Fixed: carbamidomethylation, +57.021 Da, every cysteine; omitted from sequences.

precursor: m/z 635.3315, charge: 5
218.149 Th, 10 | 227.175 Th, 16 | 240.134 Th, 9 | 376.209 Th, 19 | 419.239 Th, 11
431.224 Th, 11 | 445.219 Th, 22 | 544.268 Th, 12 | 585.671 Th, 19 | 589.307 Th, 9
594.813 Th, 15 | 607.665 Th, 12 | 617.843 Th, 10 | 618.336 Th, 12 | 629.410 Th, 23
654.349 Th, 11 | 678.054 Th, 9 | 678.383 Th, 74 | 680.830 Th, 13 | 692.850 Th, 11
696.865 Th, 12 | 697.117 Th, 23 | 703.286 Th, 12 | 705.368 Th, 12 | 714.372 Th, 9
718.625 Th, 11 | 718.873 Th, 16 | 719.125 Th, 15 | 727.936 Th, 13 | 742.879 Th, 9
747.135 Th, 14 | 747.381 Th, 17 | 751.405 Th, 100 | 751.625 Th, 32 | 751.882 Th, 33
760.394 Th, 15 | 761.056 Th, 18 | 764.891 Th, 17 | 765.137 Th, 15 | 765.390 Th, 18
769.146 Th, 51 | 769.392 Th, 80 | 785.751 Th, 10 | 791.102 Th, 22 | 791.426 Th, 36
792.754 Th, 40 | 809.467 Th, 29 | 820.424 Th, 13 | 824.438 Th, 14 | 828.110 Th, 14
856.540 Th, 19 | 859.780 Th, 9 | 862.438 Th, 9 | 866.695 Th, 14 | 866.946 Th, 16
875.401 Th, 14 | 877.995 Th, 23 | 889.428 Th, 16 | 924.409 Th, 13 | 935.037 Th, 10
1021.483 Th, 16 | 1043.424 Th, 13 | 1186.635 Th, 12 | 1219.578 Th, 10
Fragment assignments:
y5 629.410
y7 856.540
y12^2+ 727.936
y13^2+ 809.467
y14^2+ 877.995
y14^3+ 585.671
y19^3+ 791.102
b17-H2O^2+ 1021.483
Proposed peptide: VAMSHFEPNEYIHYDLLEKNINIVRK
Probability: 0.60
Also possible: nothing close
Precursor neutral mass: 3171.621 Da

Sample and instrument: Species listed for the study: Homo sapiens and Mus musculus. Cleavage enzyme: trypsin. Acquired on Q Exactive.